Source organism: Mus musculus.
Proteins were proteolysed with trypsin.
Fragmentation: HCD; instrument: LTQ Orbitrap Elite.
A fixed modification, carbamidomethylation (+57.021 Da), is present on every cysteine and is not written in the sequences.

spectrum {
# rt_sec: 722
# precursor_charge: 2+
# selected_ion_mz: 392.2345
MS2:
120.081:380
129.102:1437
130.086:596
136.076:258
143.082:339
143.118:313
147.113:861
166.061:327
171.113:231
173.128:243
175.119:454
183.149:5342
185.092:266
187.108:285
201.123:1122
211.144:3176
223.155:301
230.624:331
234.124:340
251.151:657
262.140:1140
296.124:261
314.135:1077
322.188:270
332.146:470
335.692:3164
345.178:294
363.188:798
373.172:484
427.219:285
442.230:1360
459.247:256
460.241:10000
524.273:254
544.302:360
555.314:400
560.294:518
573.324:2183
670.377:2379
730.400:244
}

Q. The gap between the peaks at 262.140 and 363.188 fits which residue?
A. That is a gap of 101.048, so it matches threonine (T) (residue mass 101.048).

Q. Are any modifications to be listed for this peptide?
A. Modifications to report: none.

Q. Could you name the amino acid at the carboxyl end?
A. It is lysine (K).

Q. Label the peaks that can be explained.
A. 147.113: y1, 262.140: y2, 363.188: y3, 460.241: y4, 230.624: y4++, 573.324: y5, 670.377: y6, 335.692: y6++, 211.144: b2, 129.102: y1-H2O, 130.086: y1-NH3, 345.178: y3-H2O, 442.230: y4-H2O, 555.314: y5-H2O, 183.149: a2, 296.124: internal PTD-H2O, 314.135: internal PTD, 427.219: internal LPTD, 524.273: internal PLPTD

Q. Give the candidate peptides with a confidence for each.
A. {"LPLPTDK": "very strong, 99%"}